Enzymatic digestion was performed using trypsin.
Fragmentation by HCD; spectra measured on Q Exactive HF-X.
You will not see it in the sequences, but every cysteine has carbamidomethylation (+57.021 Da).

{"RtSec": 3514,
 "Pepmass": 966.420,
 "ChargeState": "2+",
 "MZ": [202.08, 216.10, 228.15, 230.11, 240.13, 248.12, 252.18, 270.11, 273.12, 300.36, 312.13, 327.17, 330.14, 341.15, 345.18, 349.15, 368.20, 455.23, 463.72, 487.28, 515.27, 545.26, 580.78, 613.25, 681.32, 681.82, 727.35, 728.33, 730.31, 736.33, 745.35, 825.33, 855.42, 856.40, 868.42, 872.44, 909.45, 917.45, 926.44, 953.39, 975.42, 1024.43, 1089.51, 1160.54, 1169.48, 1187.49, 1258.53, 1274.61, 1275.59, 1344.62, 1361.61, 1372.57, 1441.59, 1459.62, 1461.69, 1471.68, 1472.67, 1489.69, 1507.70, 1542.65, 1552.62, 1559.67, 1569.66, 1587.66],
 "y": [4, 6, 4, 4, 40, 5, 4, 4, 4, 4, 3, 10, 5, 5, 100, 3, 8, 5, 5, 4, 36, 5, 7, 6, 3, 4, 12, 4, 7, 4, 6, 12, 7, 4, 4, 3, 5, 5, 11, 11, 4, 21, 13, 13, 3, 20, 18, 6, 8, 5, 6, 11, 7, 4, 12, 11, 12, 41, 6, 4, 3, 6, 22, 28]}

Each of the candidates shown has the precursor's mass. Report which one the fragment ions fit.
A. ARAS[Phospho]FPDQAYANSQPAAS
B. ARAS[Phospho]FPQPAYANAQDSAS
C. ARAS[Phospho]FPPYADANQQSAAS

A

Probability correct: 0.99
Annotated peaks: 345.18 (y4+), 1489.69 (b14-H3PO4+), 240.13 (int PAA), 515.27 (b5-H3PO4+), 1587.66 (b14+), 1569.66 (b14-H2O+), 1024.43 (b9+), 1187.49 (b10+), 1258.53 (b11+), 1089.51 (b10-H3PO4+), 1160.54 (b11-H3PO4+), 825.33 (b7+), 727.35 (b7-H3PO4+), 953.39 (b8+), 1372.57 (b12+), 926.44 (b9-H3PO4+), 327.17 (y4-H2O+), 368.20 (b4-H3PO4+), 730.31 (b13++), 1441.59 (b13-H2O+), 580.78 (b11-H3PO4++), 855.42 (b8-H3PO4+), 1274.61 (b12-H3PO4+), 613.25 (b5+), 1559.67 (a14+), 216.10 (int SQ), 745.35 (y8+), 1361.61 (b13-H3PO4+), 455.23 (y5-H2O+), 463.72 (b9-H3PO4++), 330.14 (int NSQ), 248.12 (y3+), 341.15 (int PDQ), 545.26 (b10-H3PO4++), 230.11 (y3-H2O+), 228.15 (b2+), 202.08 (int NS), 273.12 (int ANS), 681.82 (b13-H3PO4++ 13C), 681.32 (b13-H3PO4++), 312.13 (int NSQ-H2O), 349.15 (int YAN), 1169.48 (b10-H2O+)